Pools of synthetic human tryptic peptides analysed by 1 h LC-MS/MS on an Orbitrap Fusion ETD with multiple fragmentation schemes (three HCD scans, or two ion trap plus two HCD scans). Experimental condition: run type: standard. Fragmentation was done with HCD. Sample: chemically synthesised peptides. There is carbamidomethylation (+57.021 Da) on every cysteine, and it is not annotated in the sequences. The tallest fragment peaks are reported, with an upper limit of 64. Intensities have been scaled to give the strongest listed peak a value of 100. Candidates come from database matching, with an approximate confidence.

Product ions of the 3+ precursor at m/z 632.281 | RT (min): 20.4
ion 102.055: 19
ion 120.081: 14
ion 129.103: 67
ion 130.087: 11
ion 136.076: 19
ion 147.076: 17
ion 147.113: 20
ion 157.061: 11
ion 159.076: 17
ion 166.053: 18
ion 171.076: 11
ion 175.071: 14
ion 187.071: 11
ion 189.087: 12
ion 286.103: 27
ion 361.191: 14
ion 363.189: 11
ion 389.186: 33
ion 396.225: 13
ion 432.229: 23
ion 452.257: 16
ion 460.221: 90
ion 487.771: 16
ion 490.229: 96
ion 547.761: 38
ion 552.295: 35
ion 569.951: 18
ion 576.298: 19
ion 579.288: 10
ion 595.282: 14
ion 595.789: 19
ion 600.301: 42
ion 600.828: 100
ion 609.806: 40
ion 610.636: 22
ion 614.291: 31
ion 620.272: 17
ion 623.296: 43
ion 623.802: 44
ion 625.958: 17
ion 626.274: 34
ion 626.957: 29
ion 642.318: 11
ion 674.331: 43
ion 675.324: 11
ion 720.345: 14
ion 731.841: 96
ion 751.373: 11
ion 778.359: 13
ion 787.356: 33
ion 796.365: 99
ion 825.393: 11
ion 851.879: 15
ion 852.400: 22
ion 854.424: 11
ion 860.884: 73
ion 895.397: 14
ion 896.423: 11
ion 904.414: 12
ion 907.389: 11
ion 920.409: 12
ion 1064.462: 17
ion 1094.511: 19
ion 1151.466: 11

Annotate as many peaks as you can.
452.257  y8^2
487.771  y9^2
552.295  y10^2
609.806  y11^2
674.331  y12^2
731.841  y13^2
796.365  y14^2
860.884  y15^2
904.414  y16^2
175.071  b2
787.356  y14-H2O^2
851.879  y15-H2O^2
895.397  y16-H2O^2
157.061  b2-H2O
286.103  b3-H2O
147.076  a2
626.274  p-H2O^3
102.055  E immonium

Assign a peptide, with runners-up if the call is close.
SSEEDEDEAGTRVEVSR (confidence 0.99)

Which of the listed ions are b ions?
b2.

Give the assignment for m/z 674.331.
m/z 674.331 is assigned as y12^2, that is, the last 12 residues (EDEAGTRVEVSR), charge 2+.

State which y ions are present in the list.
y8, y9, y10, y11, y12, y13, y14, y15 and y16.